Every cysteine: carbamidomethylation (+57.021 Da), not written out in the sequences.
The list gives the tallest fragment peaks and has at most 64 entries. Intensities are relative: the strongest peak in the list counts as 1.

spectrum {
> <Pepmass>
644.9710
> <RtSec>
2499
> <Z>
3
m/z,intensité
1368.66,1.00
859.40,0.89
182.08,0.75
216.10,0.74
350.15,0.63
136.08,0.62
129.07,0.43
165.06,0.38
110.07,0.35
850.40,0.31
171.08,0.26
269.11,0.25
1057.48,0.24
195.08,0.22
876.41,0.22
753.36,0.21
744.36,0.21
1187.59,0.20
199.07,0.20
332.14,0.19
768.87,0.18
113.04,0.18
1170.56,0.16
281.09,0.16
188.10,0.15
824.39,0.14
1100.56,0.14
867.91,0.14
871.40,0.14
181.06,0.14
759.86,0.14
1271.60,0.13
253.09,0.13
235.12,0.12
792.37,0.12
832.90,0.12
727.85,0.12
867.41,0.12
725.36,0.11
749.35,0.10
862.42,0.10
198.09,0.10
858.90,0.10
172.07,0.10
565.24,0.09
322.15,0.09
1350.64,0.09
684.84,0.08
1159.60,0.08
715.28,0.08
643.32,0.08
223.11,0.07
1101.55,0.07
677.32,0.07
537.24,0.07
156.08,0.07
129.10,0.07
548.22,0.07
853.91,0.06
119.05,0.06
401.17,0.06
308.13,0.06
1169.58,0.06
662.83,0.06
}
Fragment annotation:
182.08  y1
269.11  y2
871.40  y7
1057.48  y8
1170.56  y9
1271.60  y10
1368.66  y11
684.84  y11++
753.36  y12++
859.40  y14++
216.10  b2
565.24  b5
832.90  b14++
308.13  y3-H2O
1350.64  y11-H2O
744.36  y12-H2O++
850.40  y14-H2O++
198.09  b2-H2O
199.07  b2-NH3
548.22  b5-NH3
824.39  b14-NH3++
867.41  b15-H2O++
867.91  b15-NH3++
188.10  a2
537.24  a5
235.12  internal HP
253.09  internal N[Deamidated]H
350.15  internal PN[Deamidated]H
110.07  immonium H
136.08  immonium Y
Potential peptides: {"TNPN[Deamidated]HPTLWRPEYGSY": "firm, 99%"}
Modified residues: deamidation on N4; Calculated mass: 1931.8802 Da; Precursor mass error: +5.7 ppm; Matched intensity: 65%; Residues whose order the peaks leave open: T1-N2, P3-N4, R10-G14

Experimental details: The sample comes from Homo sapiens. Tandem mass spectra were obtained by HCD.